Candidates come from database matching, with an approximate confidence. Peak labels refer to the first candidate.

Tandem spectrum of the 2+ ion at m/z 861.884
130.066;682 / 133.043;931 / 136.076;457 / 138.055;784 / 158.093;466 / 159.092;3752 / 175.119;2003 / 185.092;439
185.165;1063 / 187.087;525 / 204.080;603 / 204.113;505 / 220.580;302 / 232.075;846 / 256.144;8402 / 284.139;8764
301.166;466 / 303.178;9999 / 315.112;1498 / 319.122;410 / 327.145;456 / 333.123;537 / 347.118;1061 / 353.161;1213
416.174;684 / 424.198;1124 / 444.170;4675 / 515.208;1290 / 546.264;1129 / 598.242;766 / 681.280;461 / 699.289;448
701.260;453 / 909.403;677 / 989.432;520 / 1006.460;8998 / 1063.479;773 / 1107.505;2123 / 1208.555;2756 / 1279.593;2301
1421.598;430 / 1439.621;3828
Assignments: 133.043 is imm C(cam); 158.093 is y1-NH3; 159.092 is imm W; 175.119 is y1; 185.092 is internal PS; 204.080 is internal C(+57.02)A-CO; 232.075 is internal C(+57.02)A; 256.144 is a2; 284.139 is b2; 303.178 is y2; 315.112 is internal C(+57.02)AT-H2O; 319.122 is internal WC(+57.02)-CO; 333.123 is internal C(+57.02)AT; 347.118 is internal WC(+57.02); 416.174 is a3; 444.170 is b3; 515.208 is b4; 546.264 is y4; 598.242 is b5-H2O; 699.289 is b6-H2O; 909.403 is y7; 989.432 is y8-NH3; 1006.460 is y8; 1107.505 is y9; 1208.555 is y10; 1279.593 is y11; 1439.621 is y12
Leading candidate: PWC(+57.02)ATTPSFEQDQR 99%
Modifications: carbamidomethylation on C3
Formula: C74H107N21O25S
Explained intensity: 88%
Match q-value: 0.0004
Source protein: Coagulation factor XII (F12, F7DGR1)

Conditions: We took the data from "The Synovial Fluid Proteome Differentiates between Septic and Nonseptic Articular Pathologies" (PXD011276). Source species: Equus caballus. Conditions of this sample: material: synovial fluid; health: osteochondrosis; extract: ProteoMiner low-abundance protein enrichment, on-bead tryptic digest. The protease here was trypsin. Data were collected on Q Exactive.